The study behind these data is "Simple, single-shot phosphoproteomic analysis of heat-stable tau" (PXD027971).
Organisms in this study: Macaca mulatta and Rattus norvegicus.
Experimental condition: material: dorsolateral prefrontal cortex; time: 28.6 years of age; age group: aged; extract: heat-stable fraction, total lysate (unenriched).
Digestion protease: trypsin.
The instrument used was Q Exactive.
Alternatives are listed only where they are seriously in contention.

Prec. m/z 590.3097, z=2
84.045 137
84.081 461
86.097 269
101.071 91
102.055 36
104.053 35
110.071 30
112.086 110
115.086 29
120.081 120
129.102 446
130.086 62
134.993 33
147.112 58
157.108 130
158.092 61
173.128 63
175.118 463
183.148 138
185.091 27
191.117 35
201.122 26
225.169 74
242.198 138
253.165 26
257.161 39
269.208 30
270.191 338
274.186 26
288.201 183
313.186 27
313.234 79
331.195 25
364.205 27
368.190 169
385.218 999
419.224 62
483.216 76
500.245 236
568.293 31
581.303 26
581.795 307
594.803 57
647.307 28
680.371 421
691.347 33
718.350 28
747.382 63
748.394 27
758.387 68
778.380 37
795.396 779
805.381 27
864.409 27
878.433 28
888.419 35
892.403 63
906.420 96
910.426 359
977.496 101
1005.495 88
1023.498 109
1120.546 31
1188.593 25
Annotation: y1 +R (175.118), y2 +V (274.186), y6 (680.371), y7 +D (795.396), y8 +N(deam) (910.426), y9 +L (1023.498), b2 +RL (270.191), b3 +N(deam) (385.218), b4 +D (500.245), b5 +F (647.307), b6 +A (718.350), b7 +S (805.381), b8 +T (906.420), b9 +V (1005.495), y1-H2O (157.108), y1-NH3 (158.092), y2-NH3 (257.161), b2-NH3 (253.165), b3-NH3 (368.190), b4-NH3 (483.216), b8-H2O (888.419), a2 (242.198), a8 (878.433), a9 (977.496), prec-H2O++ (581.303), prec-NH3++ (581.795), internal TV-CO (173.128), internal TV (201.122), immonium L/I (86.097), immonium R-NH3 (112.086), immonium F (120.081)
Top hit: RLN(deam)DFASTVR (confidence 0.99)
Elemental formula: C50H82N16O17
Precursor mass error: +0.4 ppm
Explained intensity: 69%
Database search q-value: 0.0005
Protein match: Cytochrome c oxidase subunit 5A, mitochondrial (COX5A, Q53CF8)
Protein's organism: Macaca mulatta
Order taken from the database: none